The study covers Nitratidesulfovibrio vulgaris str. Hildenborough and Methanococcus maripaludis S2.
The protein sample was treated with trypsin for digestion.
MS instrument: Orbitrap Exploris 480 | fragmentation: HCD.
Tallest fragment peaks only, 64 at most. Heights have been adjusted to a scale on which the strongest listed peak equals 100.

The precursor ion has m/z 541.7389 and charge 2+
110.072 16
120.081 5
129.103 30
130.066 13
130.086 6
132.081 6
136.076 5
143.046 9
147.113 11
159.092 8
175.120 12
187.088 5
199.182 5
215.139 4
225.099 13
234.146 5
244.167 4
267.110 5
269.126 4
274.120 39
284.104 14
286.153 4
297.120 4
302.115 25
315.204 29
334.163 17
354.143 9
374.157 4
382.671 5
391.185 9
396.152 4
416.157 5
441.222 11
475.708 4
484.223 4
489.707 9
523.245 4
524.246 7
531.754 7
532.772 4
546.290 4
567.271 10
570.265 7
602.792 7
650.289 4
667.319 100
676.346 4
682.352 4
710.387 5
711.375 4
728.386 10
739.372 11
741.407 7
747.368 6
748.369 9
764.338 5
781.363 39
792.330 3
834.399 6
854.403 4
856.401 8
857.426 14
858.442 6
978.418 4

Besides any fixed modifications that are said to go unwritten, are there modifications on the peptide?
Nope.

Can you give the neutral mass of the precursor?
That works out to 1081.463 Da: (m/z − 1.00728) × 2.

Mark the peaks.
175.120 → y1 +R
441.222 → y3 +HE
570.265 → y4 +E
667.319 → y5 +P
334.163 → y5(2+)
781.363 → y6 +N
391.185 → y6(2+)
484.223 → y7(2+) +W
302.115 → b2 +DW
416.157 → b3 +N
286.153 → y2-H2O
650.289 → y5-NH3
764.338 → y6-NH3
382.671 → y6-NH3(2+)
475.708 → y7-NH3(2+)
284.104 → b2-H2O
274.120 → a2
267.110 → int EH
396.152 → int EHE
110.072 → imm. H
159.092 → imm. W

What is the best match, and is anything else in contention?
1. DWNPEHER [confident]